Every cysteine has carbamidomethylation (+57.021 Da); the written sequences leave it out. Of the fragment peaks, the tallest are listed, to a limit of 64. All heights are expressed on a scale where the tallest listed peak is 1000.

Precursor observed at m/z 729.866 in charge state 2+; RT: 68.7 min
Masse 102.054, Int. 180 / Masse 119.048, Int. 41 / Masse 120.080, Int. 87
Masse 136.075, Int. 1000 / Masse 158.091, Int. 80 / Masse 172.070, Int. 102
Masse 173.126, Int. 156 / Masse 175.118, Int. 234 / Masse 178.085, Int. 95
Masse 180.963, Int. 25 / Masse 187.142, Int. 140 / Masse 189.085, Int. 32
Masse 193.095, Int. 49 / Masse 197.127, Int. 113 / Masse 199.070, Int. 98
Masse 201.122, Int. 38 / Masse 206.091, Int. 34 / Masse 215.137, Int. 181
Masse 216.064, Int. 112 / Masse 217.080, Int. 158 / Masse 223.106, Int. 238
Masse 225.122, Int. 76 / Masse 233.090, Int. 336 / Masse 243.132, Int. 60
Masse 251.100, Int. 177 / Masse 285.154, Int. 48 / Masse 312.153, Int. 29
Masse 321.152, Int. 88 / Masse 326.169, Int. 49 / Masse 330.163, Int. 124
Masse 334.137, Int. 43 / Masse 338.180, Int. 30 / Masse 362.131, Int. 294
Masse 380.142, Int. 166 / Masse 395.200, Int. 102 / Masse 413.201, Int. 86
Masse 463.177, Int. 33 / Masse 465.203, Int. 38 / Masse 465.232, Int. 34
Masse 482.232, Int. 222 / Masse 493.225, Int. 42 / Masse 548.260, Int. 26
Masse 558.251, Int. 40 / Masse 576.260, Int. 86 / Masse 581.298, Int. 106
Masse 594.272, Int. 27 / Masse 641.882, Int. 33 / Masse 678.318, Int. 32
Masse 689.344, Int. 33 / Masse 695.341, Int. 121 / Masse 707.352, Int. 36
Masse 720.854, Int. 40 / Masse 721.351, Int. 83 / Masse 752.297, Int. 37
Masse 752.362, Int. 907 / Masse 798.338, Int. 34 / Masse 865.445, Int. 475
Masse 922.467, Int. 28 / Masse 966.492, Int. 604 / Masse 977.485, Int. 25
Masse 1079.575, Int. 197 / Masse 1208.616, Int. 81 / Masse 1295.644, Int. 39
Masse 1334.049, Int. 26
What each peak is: imm Y at 136.075, y7 at 752.362, y9 at 966.492, y8 at 865.445, b2-H2O at 233.090, b3-H2O at 362.131, a2 at 223.106, y1 at 175.118, y4 at 482.232, y10 at 1079.575, internal-LT at 215.137, imm E at 102.054, b2 at 251.100, b3 at 380.142, internal-SE at 217.080, internal-LT-CO at 187.142, internal-SEL at 330.163, y6 at 695.341, internal-LT-H2O at 197.127, y5 at 581.298, internal-GN at 172.070, y3 at 395.200, internal-SE-H2O at 199.070, y2-NH3 at 321.152, b5-H2O at 576.260, precursor-NH3^2 at 721.351, y11 at 1208.616, y1-NH3 at 158.091, internal-EL-H2O at 225.122, internal-EL at 243.132, internal-LGN at 285.154, b4 at 493.225, precursor-H2O^2 at 720.854, y12 at 1295.644, y4-NH3 at 465.203, b6 at 707.352, a4 at 465.232, b6-H2O at 689.344, y6-NH3 at 678.318, internal-SE-CO at 189.085, y2 at 338.180, internal-SEL-H2O at 312.153, b5 at 594.272, b9 at 977.485
Best hit: YSELTLGNVSGYR - 99%
Modified residues: none
Calculated mass: 1457.7151 Da
Bond coverage: 12 of 12
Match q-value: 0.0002
Protein's organism: Brugia malayi
Order taken from the database: none

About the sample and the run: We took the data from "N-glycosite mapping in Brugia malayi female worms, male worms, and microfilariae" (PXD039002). Species sampled: Brugia malayi. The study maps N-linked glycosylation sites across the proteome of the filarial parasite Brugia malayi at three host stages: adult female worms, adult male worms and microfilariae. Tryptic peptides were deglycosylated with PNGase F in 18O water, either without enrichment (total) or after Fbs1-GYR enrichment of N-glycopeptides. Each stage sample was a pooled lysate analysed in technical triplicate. Sample conditions: material: whole worms; time: adult female; treatment: PNGase F deglycosylation in 18O water; extract: total tryptic peptides (no enrichment). Digestion enzyme: trypsin. Recorded with HCD fragmentation (instrument: Q Exactive).